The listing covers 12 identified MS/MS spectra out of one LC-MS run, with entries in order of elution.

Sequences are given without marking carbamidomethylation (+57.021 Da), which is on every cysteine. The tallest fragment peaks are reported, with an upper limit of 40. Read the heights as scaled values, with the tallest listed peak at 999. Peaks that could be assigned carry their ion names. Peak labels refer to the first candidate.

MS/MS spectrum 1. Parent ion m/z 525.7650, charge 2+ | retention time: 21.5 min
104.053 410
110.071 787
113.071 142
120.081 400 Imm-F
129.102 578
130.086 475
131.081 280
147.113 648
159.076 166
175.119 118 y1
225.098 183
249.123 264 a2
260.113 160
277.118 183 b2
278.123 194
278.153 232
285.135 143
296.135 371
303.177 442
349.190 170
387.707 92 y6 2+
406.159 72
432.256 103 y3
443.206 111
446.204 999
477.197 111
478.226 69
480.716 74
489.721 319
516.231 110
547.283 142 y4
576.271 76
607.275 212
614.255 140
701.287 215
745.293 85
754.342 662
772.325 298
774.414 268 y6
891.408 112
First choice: FENIDKER
Certainty: 90%
Lower-ranked matches: none close
Probably co-isolated: ASHFEEAMK [z=2] - y1 147.113, b2 159.076, y2 278.153, b3 296.135, y3 349.190, b4 443.206, y5 607.275, b6 701.287, y6 754.342, b7 772.325, y7 891.408

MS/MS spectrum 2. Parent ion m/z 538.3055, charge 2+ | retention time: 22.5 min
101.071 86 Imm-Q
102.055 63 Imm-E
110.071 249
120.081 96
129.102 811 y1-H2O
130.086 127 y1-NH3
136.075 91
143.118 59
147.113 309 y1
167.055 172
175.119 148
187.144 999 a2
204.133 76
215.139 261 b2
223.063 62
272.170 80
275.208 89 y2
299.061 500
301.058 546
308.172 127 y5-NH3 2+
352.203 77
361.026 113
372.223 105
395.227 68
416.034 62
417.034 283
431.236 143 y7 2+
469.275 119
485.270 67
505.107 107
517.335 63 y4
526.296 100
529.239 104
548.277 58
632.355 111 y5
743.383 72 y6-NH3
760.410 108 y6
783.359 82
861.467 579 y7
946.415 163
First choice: TLTQDELKK
Certainty: 99%
Lower-ranked matches: none close

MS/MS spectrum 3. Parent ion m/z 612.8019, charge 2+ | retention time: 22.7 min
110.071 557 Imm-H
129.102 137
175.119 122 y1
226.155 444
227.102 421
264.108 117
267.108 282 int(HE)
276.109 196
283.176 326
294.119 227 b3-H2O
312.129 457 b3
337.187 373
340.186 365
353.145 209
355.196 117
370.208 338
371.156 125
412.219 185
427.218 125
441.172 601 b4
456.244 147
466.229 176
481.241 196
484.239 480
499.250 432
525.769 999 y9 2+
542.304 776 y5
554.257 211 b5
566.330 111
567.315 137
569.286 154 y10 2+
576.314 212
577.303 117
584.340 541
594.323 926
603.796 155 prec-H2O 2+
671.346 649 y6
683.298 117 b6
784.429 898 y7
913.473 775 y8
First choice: SSHELEGPVNR
Certainty: 99%
Lower-ranked matches: none close

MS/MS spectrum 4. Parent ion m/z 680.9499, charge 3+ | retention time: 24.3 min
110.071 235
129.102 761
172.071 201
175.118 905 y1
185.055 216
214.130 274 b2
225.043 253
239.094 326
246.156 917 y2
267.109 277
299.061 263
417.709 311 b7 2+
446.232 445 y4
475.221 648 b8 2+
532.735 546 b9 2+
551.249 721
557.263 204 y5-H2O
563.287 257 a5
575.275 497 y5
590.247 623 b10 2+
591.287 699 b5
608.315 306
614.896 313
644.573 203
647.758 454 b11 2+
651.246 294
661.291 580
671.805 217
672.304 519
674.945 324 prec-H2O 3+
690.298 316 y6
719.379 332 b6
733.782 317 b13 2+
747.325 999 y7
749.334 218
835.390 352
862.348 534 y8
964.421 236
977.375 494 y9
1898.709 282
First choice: GRETFKDDDDDGDEAEAR
Certainty: 99%
Lower-ranked matches: none close

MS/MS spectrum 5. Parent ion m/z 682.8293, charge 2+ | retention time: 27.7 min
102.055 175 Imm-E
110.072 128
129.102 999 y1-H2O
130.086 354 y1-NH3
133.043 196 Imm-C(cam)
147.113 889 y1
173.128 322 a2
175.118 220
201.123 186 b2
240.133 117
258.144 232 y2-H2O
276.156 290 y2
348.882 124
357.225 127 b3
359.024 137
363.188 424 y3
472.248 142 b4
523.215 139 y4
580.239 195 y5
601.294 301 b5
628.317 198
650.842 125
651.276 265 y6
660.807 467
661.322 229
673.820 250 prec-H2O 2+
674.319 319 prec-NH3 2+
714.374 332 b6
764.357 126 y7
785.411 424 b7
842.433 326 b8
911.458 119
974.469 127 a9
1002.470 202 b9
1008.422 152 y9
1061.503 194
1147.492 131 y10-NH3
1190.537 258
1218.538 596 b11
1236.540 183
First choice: TVRDEIAGCSEK
Certainty: 99%
Lower-ranked matches: none close

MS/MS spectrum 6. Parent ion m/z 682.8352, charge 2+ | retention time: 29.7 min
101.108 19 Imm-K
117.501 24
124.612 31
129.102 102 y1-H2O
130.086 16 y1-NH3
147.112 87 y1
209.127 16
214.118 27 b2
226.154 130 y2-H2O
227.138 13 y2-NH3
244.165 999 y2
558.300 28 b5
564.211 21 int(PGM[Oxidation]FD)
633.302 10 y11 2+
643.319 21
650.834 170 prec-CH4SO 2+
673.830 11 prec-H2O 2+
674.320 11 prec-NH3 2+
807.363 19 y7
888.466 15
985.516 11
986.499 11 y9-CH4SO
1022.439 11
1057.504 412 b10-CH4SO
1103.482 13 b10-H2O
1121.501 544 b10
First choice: VNTSRPGM[Oxidation]FDPK
Certainty: 90%
Lower-ranked matches: none close

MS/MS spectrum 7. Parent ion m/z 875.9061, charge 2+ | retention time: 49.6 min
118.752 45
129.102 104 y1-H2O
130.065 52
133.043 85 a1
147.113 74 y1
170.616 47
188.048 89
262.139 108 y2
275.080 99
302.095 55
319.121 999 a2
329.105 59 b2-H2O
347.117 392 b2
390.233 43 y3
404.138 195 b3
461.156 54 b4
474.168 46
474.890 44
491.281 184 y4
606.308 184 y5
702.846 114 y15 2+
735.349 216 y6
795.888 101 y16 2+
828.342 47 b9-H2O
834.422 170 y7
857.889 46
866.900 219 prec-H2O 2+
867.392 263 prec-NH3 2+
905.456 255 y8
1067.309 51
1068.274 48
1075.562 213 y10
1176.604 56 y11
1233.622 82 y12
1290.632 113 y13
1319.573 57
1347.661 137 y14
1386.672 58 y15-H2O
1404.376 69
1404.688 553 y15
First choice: CWGGGGTGLAVEDTKDK
Certainty: 99%
Lower-ranked matches: none close

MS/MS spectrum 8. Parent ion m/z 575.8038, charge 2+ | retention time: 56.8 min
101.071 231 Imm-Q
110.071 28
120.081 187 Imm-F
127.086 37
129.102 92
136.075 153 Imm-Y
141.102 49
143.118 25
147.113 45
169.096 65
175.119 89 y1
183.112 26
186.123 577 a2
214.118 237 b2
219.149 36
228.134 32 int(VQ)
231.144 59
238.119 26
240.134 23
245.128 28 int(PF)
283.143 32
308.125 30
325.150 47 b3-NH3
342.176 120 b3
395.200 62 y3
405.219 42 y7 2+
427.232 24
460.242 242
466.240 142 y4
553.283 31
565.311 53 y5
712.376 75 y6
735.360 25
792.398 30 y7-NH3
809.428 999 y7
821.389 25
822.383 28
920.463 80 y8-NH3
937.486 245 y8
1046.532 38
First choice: NVQPFVAGYR
Certainty: 99%
Lower-ranked matches: none close

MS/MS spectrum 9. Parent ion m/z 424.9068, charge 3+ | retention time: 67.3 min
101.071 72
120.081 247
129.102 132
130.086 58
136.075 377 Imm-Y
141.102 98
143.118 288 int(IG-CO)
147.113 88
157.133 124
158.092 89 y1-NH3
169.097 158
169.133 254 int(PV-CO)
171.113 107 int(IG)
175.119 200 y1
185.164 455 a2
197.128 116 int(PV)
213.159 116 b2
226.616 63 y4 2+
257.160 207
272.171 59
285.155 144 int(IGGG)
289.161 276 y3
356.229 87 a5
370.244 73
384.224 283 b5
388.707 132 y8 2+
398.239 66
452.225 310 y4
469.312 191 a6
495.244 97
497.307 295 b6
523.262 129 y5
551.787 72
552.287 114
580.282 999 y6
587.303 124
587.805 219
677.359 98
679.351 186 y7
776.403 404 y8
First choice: VIGGGLPVGAYGGR
Certainty: 99%
Lower-ranked matches: none close

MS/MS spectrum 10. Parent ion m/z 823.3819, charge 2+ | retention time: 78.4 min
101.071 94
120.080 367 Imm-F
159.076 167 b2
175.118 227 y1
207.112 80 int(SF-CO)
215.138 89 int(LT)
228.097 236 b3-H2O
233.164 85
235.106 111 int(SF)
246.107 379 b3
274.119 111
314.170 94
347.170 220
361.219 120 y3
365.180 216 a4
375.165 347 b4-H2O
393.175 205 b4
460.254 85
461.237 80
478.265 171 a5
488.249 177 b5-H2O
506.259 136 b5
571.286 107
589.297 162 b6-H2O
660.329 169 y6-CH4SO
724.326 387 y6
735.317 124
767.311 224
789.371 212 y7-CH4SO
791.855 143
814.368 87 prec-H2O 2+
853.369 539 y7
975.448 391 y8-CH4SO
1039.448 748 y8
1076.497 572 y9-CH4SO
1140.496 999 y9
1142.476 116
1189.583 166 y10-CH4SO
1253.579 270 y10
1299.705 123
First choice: TGSFLTWESM[Oxidation]ESVR
Certainty: 99%
Lower-ranked matches: none close

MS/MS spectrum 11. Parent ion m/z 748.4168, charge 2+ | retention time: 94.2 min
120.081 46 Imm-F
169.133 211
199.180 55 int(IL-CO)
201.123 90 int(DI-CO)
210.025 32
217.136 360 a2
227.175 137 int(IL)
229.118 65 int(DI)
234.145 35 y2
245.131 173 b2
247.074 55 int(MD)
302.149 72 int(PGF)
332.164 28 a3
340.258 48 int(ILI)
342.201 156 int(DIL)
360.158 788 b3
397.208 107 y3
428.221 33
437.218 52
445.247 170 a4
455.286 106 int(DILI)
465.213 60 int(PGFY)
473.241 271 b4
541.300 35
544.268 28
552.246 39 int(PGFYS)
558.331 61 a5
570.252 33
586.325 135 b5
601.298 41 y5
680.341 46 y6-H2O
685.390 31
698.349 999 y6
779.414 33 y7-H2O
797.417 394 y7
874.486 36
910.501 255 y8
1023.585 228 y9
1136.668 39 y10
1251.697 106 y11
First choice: IMDILIVPGFYSK
Certainty: 99%
Lower-ranked matches: none close

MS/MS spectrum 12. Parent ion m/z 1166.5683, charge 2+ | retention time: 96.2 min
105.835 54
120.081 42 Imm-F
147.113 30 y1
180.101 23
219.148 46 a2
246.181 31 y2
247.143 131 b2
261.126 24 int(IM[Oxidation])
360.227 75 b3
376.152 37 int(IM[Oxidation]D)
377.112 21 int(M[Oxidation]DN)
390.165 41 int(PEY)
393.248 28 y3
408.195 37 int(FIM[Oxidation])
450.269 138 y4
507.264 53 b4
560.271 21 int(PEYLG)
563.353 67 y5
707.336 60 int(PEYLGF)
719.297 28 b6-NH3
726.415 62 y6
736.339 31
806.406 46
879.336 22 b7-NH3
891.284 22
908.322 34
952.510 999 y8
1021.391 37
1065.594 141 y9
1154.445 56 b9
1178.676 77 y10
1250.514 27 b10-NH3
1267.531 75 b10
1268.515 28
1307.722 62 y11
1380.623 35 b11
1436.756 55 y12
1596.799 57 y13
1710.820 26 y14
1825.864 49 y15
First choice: VFIM[Oxidation]DNCEELIPEYLGFVK
Certainty: 99%
Lower-ranked matches: none close

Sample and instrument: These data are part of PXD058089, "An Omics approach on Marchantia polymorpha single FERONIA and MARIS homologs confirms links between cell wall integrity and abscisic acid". This one is from Marchantia polymorpha. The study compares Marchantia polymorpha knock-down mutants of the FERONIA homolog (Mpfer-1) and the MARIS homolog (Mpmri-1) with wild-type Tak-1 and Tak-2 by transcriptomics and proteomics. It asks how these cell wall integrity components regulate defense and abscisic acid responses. Conditions of this sample: run type: fraction series; material: thallus with rhizoids; pooled conditions: Tak-1, Tak-2, Mpfer-1, Mpmri-1; extract: strong cation exchange fractionation; fraction: SCX fraction 8. Peptides were produced with trypsin as the protease. Measured on Q Exactive Plus (HCD).